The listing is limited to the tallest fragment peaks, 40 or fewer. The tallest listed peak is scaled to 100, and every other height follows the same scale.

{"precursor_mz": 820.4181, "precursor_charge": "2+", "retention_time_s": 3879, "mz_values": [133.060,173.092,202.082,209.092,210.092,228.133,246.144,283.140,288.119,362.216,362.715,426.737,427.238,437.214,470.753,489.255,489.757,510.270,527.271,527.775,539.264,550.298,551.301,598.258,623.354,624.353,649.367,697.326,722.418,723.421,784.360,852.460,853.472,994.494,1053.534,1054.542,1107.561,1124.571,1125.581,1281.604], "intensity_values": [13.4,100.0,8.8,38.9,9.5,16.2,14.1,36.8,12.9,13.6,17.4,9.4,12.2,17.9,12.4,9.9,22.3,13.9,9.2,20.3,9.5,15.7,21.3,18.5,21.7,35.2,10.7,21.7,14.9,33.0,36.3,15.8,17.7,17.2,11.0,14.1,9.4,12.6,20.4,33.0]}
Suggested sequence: [Carbamidomethyl]-STSQHVSPITGEILN
Conf.: medium, 65%
Lower-ranked matches: STSQH[Carbamidomethyl]VSPITGEILN (very low, 10%); anything else (very low, 25%)
Annotated peaks for the first candidate: y1 133.06, y2-H2O 228.13, y2 246.14, int(TGE) 288.12, b10-H2O++ 539.26, b5 598.26, b6 697.33, b7 784.36, b9 994.49, b12 1281.60

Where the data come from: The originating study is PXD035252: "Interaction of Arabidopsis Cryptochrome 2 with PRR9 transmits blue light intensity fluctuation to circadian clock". Sample source (organism): Arabidopsis thaliana. Peptides were produced with trypsin as the protease. The mass spectrometer used was Orbitrap Fusion Lumos, with HCD as the fragmentation method.